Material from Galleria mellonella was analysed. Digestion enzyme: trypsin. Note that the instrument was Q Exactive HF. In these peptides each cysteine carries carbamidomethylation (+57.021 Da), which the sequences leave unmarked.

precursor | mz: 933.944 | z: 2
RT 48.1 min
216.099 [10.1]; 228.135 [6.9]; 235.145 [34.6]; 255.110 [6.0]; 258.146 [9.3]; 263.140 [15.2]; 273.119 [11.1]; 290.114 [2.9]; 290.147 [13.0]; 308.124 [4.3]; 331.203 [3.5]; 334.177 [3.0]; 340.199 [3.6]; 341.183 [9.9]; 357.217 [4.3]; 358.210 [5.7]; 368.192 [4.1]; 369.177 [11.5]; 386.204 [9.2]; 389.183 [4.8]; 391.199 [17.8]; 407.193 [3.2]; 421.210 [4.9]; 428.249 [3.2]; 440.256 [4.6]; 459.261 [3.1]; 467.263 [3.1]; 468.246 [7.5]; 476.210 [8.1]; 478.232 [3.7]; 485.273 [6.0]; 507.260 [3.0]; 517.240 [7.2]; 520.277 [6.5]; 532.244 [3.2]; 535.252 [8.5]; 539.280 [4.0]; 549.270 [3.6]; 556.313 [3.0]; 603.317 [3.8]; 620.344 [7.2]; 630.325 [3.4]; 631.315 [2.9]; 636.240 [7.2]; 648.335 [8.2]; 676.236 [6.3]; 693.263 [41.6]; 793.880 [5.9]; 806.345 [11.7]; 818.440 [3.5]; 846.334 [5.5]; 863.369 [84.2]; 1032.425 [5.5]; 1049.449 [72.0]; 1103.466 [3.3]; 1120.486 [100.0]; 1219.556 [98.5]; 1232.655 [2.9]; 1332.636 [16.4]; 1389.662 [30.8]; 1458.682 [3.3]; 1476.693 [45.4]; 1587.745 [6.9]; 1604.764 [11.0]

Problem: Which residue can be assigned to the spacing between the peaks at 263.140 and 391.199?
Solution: The separation is 128.059, consistent with glutamine (Q) at residue mass 128.059.

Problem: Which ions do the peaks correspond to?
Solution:
- int(QS), 216.099
- int(VQ), 228.135
- a2+, 235.145
- int(SGI), 258.146
- b2+, 263.140
- y2-NH3+, 273.119
- y2+, 290.147
- int(SGIV), 357.217
- int(QSGI), 386.204
- b3+, 391.199
- y4+, 476.210
- b4+, 478.232
- a5+, 507.260
- b5-H2O+, 517.240
- b5+, 535.252
- a6+, 620.344
- b6-H2O+, 630.325
- b6-NH3+, 631.315
- y5+, 636.240
- b6+, 648.335
- y6-NH3+, 676.236
- y6+, 693.263
- y15-H2O++, 793.880
- y7+, 806.345
- b8+, 818.440
- y8+, 863.369
- y9-NH3+, 1032.425
- y9+, 1049.449
- y10-NH3+, 1103.466
- y10+, 1120.486
- y11+, 1219.556
- y12+, 1332.636
- y13+, 1389.662
- y14-H2O+, 1458.682
- y14+, 1476.693
- y15+, 1604.764

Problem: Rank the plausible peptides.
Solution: YVQSGIVAWGIGCGEDR
Conf.: confident, 99%

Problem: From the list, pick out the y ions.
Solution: y2, y4, y5, y6, y7, y8, y9, y10, y11, y12, y13, y14 and y15.

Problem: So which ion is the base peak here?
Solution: It is y10+ at m/z 1120.486: the last 10 residues (AWGIGCGEDR), charge 1+.